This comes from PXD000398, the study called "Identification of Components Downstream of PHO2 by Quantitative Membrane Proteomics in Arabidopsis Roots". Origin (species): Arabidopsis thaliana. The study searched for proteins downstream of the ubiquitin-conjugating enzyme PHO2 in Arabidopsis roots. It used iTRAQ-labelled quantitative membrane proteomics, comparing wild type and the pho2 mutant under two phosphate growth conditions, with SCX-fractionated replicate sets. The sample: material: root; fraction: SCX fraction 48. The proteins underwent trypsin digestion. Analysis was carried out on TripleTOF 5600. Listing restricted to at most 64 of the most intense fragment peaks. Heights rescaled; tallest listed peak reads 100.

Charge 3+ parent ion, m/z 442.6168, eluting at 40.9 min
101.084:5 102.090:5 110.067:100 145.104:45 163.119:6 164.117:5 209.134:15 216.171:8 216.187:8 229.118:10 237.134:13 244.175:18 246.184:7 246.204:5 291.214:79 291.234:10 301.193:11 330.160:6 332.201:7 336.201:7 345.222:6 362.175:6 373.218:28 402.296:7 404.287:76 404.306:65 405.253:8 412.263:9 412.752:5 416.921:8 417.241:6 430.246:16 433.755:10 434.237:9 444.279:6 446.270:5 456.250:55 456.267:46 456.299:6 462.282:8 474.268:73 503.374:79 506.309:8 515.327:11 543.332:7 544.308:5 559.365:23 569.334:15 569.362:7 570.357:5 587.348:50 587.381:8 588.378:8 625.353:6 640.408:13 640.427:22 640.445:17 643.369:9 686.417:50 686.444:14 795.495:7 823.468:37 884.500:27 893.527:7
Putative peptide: [+144.1021]-VETIVHVLK[+144.1021]
Confidence in the match: 0.99
Close rivals: n/a
Precursor mass error: -2.7 ppm
Share of listed intensity explained: 48%
Observed mass: 1324.829 Da
What each peak is:
291.21 y(1)
404.31 y(2)
503.37 y(3)
640.43 y(4)
244.18 b(1)
373.22 b(2)
474.27 b(3)
587.35 b(4)
686.42 b(5)
823.47 b(6)
456.25 b(3)-H2O
569.33 b(4)-H2O
345.22 a(2)
446.27 a(3)
237.13 int VH
336.20 int VHV